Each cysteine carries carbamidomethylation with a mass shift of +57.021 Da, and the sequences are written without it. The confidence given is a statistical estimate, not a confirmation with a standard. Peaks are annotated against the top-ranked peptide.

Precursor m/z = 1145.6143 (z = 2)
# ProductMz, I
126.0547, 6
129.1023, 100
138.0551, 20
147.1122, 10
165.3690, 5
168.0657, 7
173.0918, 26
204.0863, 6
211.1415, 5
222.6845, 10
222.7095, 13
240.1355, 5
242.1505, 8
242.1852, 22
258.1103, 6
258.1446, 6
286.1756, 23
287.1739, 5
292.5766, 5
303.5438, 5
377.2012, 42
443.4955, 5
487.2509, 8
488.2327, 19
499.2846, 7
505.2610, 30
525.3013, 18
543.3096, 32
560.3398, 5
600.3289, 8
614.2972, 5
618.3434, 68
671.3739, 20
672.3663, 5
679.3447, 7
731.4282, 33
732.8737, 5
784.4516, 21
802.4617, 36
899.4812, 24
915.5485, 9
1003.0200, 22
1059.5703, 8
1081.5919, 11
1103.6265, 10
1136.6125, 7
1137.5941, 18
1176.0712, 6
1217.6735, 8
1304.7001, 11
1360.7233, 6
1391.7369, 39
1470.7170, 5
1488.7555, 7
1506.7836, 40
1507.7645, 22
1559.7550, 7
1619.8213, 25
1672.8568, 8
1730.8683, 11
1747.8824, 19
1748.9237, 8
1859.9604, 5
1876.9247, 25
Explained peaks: y1 = 147.1122; y3 = 377.2012; y4 = 505.2610; y5 = 618.3434; y6 = 731.4282; y7 = 802.4617; y8 = 915.5485; y10 = 1103.6265; y11 = 1217.6735; y12 = 1304.7001; y13 = 1391.7369; y15 = 1619.8213; y16 = 1747.8824; y17 = 1876.9247; y18^2 = 1003.0200; y19^2 = 1059.5703; b2 = 173.0918; b3 = 286.1756; b5 = 543.3096; b6 = 671.3739; b7 = 784.4516; b8 = 899.4812; b14 = 1488.7555; b16 = 1672.8568; y1-18 = 129.1023; y2-18 = 258.1446; y4-18 = 487.2509; y4-17 = 488.2327; y5-18 = 600.3289; y16-17 = 1730.8683; b5-18 = 525.3013; b14-18 = 1470.7170; prec-18^2 = 1136.6125; internal QL = 242.1505; internal IK = 242.1852; internal IKEQ = 499.2846
Suggested sequence: TAIKEQLDSSNSTIAILQTEK [very high, 99%]
Modified residues: none
Molecular formula: C97H168N26O37
Calculated monoisotopic mass: 2289.2064 Da
Mass error: +3.4 ppm
Cleavages seen: 17 of 20
Source protein: General vesicular transport factor p115 (USO1, O60763)
Order taken from the database: T1-A2, S12-T13, T19-E20

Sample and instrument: The origin of the sample is Homo sapiens. Sample details: material: liver tissue; method: LC-MS/MS, Q Exactive HF. Peptides were produced with trypsin as the protease. Fragmentation: HCD.